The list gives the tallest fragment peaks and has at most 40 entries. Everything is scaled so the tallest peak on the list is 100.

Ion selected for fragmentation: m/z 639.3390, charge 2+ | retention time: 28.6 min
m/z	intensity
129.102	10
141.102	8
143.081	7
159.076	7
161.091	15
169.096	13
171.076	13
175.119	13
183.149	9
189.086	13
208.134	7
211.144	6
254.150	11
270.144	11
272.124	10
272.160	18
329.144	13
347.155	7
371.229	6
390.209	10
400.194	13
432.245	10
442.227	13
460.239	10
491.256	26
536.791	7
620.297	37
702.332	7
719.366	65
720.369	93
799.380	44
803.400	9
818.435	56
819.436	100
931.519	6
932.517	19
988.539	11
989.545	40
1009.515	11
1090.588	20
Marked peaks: y1 175.119; y4 390.209; y5 491.256; y6 620.297; y7 719.366; y8 818.435; y9 931.519; y10 988.539; b2 189.086; b4 347.155; b5 460.239; b2-H2O 171.076; b3-H2O 272.124; b4-H2O 329.144; b5-H2O 442.227; a2 161.091; a5 432.245; int TG 159.076; int TGL-H2O 254.150; int TGL 272.160; int TGLV 371.229
ID: TSTGLVVETGSAR
Certainty: 99%
Alternative assignments: none
PTMs: none
Elemental formula: C52H92N16O21
Calculated monoisotopic mass: 1276.6623 Da
Intensity explained: 46%
Bonds covered: 9 of 12
Measured neutral mass: 1276.663 Da
Order not shown by the fragments: T1-S2, G10-A12

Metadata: Organism(s): Burkholderia sp. H5.7(2011). Sample conditions: strain: SRS-46; genome: SAMN08567954; material: cells; treatment: uranyl nitrate; dose: 1000 µM uranium; time: 1 day; medium: 4 M medium with 0.04% yeast extract. For digestion, trypsin was used. Instrument of acquisition: Q Exactive.